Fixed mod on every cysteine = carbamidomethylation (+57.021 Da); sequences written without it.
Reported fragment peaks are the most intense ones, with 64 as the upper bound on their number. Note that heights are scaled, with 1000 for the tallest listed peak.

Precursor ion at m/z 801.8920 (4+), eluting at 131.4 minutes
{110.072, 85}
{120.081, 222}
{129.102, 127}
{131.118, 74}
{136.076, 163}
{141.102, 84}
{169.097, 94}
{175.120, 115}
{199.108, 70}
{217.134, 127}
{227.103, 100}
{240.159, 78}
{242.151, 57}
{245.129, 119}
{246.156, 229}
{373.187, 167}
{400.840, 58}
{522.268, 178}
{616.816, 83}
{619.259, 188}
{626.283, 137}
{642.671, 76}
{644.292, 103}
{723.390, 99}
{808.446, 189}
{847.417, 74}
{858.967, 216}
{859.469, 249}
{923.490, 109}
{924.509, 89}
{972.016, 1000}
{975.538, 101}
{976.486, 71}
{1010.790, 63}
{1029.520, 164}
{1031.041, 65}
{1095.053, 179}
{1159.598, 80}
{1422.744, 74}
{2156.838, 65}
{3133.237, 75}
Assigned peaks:
- y1+, 175.12
- y2+, 246.16
- y4+, 522.27
- y8+, 976.49
- y12++, 723.39
- y14++, 808.45
- y15++, 858.97
- y16++, 923.49
- y17++, 972.02
- y18++, 1029.52
- y19++, 1095.05
- b2+, 242.15
- b6+, 644.29
- b6-H2O+, 626.28
- int(TP), 199.11
- int(PF-CO), 217.13
- int(PE), 227.10
- int(PF), 245.13
- int(PFQ), 373.19
- int(PFQMD), 619.26
- immonium F, 120.08
- y15++ iso1, 859.47
Top candidate: LQDEGTPFQMDPETGLITVREPLDFEAR (99%)
PTMs: none; Elemental formula: C140H218N36O48S; Precursor error: -1.7 ppm; Share of listed intensity explained: 72%; From protein: Protocadherin Fat 4 (FAT4, Q6V0I7); Protein positions: 289-316; Taxon: Homo sapiens; Observed mass: 3203.539 Da; Order not fixed by the main ion series: L1-Q2, D3-T6, P7-Q9, G15-L16, I17-R20, E21-D24, F25-E26

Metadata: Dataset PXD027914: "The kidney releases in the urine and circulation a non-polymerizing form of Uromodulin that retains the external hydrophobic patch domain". Taxon: Homo sapiens. Sample details: material: urine; method: Orbitrap Exploris 480, FAIMS 3 compensation voltages, 180 min gradient. Digestion of the proteins employed trypsin. How were the ions fragmented? By HCD.